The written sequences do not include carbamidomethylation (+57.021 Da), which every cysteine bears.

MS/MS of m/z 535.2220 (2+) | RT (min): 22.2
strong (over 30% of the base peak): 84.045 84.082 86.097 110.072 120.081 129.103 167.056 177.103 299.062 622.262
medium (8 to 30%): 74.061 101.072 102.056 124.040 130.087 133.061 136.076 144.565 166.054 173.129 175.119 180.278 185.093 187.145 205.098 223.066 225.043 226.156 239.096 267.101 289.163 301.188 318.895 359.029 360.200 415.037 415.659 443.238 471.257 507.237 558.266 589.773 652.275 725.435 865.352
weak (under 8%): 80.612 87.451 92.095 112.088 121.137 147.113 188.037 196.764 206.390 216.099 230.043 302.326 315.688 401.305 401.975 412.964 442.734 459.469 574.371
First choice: GFDQDM(+15.99)ANR (0.99)
Modified residues: oxidation on M6
Chemical formula: C42H64N14O17S
Intensity explained: 35%
Bond coverage: 6 of 8
Stretches of unproven order: G1-F2, D3-Q4
Peak labels: 84.045 Q-17 immonium; 101.072 Q immonium; 112.088 R-17 immonium; 120.081 F immonium; 175.119 y(1); 177.103 a(2); 205.098 b(2); 289.163 y(2); 360.200 y(3); 443.238 y(4)-64; 507.237 y(4); 558.266 y(5)-64; 622.262 y(5); 865.352 y(7)

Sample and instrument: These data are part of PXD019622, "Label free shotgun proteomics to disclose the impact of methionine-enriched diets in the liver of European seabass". The sample is from Dicentrarchus labrax. Experimental condition: material: liver; time: 85 days of feeding. Digestion protease: trypsin. Note that the instrument was Q Exactive.